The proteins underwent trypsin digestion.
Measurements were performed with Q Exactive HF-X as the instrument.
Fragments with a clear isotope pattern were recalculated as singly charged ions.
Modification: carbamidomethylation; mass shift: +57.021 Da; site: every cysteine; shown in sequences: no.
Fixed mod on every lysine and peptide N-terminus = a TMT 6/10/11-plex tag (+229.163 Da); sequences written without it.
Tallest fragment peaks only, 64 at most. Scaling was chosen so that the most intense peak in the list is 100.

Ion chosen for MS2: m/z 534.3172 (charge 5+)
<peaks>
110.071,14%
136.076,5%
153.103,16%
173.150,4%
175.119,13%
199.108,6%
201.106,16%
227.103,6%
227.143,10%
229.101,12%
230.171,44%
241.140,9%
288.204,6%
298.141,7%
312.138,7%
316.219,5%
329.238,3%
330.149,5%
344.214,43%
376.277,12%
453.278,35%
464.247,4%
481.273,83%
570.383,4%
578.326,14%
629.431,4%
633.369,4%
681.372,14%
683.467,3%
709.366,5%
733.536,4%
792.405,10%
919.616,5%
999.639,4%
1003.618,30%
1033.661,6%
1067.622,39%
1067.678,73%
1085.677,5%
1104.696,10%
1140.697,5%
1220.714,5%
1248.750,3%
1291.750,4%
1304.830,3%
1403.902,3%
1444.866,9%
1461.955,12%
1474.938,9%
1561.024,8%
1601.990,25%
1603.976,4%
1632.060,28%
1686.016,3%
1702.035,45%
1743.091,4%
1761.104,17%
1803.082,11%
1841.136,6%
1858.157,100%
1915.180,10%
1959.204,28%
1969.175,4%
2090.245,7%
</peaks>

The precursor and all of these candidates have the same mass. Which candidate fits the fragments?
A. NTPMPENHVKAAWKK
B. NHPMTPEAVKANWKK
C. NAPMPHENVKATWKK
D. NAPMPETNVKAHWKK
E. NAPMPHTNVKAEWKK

(B)
How many b and y ions does each candidate match? 4 for A, 17 for B, 4 for C, 4 for D and 4 for E.

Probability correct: 0.99
Peak annotations:
ion	m/z
y(1)	376.277
y(2)	733.536
y(3)	919.616
y(4)	1033.661
y(5)	1104.696
y(6)	1461.955
y(7)	1561.024
y(8)	1632.060
y(9)	1761.104
y(10)	1858.157
y(11)	1959.204
y(12)	2090.245
b(1)	344.214
b(2)	481.273
b(2)++	241.140
b(3)	578.326
b(4)	709.366
y(9)-H2O	1743.091
y(10)-NH3	1841.136
b(2)-NH3	464.247
b(5)-H2O	792.405
a(1)	316.219
a(2)	453.278
a(4)	681.372
int. TP	199.108
int. PM-CO	201.106
int. PE	227.103
int. PM	229.101
int. PEA	298.141
int. PMT-H2O	312.138
int. PMT	330.149
imm(H)	110.071
cleaved tag	230.171